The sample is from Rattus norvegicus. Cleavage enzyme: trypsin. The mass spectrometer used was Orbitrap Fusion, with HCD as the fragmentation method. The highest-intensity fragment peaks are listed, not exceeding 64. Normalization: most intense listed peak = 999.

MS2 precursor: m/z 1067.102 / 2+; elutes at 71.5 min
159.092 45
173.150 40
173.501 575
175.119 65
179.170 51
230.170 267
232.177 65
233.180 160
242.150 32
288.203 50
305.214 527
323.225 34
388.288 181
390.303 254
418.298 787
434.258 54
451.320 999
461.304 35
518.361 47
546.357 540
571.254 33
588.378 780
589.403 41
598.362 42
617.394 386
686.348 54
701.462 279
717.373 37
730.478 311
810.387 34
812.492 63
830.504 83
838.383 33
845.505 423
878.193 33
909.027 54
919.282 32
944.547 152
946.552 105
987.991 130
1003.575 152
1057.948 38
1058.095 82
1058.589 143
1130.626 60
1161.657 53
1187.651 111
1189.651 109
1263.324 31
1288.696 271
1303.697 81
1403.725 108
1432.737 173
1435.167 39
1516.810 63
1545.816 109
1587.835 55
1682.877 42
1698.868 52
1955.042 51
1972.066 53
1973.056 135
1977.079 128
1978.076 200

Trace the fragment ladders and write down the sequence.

A neutral mass of 2132.189 Da follows from the precursor at m/z 1067.102 with charge 2+.

y ladder, starting at 19.018 for water plus a proton, read from the C-terminus:
y1 451.320: +432.302 = K(+304.21)
y2 588.378: +137.058 = H
y3 701.462: +113.084 = L/I
y4 830.504: +129.042 = E
y5 944.547: +114.043 = N
y6 1130.626: +186.079 = W
y7 1187.651: +57.025 = G
y8 1288.696: +101.045 = T
y9 1403.725: +115.029 = D
y10 1516.810: +113.085 = L/I
y11 1587.835: +71.025 = A
Delta mass, final y ion to intact peptide (MH+): 545.36 = a gap consistent with L/I + Q, after taking off the terminal +304.21

b ions read from the N-terminal end; the starting point is a proton (1.007):
b1 418.298: +417.291 = L/I with the terminal +304.21
b2 546.357: +128.059 = Q
b3 617.394: +71.037 = A
b4 730.478: +113.084 = L/I
b5 845.505: +115.027 = D
b6 946.552: +101.047 = T
b7 1003.575: +57.023 = G
b8 1189.651: +186.076 = W
b9 1303.697: +114.046 = N
b10 1432.737: +129.040 = E
b11 1545.816: +113.079 = L/I
b12 1682.877: +137.061 = H
Last b ion to whole peptide (MH+, less water): 432.31 = K(+304.21)

Peptide matched to the spectrum: (+304.21)-LQALDTGWNELHK(+304.21), computed mass 2132.188 Da. These steps cannot tell L from I.

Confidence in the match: 99%
Interpreted peaks: 451.320 = y1; 418.298 = b1; 588.378 = y2; 546.357 = b2; 305.214 = whole tag; 845.505 = b5; 617.394 = b3; 730.478 = b4; 701.462 = y3; 1288.696 = y8; 390.303 = a1; 1432.737 = b10; 1003.575 = b7; 944.547 = y5; 1058.589 = parent-NH3++; 1187.651 = y7; 1545.816 = b11; 1189.651 = b8; 1403.725 = y9; 946.552 = b6; 830.504 = y4; 1058.095 = parent-H2O++; 1303.697 = b9; 1516.810 = y10; 812.492 = y4-H2O; 1130.626 = y6; 1587.835 = y11; 1161.657 = a8; 1698.868 = y12-NH3; 518.361 = a2; 159.092 = imm(W); 1682.877 = b12; 589.403 = a3